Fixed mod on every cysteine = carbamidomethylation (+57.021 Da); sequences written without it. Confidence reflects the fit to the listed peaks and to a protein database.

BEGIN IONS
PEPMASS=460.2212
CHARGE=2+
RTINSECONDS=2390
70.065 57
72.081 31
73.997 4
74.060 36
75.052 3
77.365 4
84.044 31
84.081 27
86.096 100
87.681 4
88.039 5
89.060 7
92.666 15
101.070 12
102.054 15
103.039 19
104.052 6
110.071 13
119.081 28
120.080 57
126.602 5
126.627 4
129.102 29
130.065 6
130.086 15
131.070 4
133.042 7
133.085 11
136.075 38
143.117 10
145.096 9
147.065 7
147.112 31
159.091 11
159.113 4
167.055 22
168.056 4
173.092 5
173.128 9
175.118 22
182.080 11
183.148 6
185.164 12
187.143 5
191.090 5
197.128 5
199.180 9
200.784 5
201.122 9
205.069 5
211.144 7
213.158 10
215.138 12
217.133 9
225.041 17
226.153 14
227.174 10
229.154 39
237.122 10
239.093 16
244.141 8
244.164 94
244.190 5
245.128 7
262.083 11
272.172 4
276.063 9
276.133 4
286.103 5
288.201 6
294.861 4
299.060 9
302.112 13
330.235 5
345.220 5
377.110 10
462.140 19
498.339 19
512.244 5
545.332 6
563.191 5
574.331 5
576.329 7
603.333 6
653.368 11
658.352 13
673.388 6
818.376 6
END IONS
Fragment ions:
  86.10 imm. L/I
  244.16 y(2)
  70.07 imm. P
  74.06 a(1)
  147.11 y(1)
  129.10 y(1)-H2O
  84.08 imm. K-NH3
  462.14 internal CDW
  130.09 y(1)-NH3
  226.15 y(2)-H2O
  658.35 y(5)
  159.09 imm. W
  262.08 b(2)
  377.11 b(3)
  133.04 imm. C(cam)
  818.38 y(6)
  563.19 b(4)
  512.24 internal DWLP
  88.04 imm. D
Suggested sequence: TCDWLPK (near certain)
Formula: C41H62N10O12S; Calculated mass: 918.4269 Da; Error: +1.0 ppm; Matched intensity: 40%; Bonds covered: 6 of 6; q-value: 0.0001; Organism: Homo sapiens; Observed mass: 918.428 Da; Order taken from the database: none

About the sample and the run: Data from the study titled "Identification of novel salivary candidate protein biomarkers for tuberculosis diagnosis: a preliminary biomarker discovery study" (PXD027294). The sample is from Homo sapiens. Conditions of this sample: material: saliva. Proteins were proteolysed with trypsin. Spectra were recorded on Q Exactive using HCD fragmentation.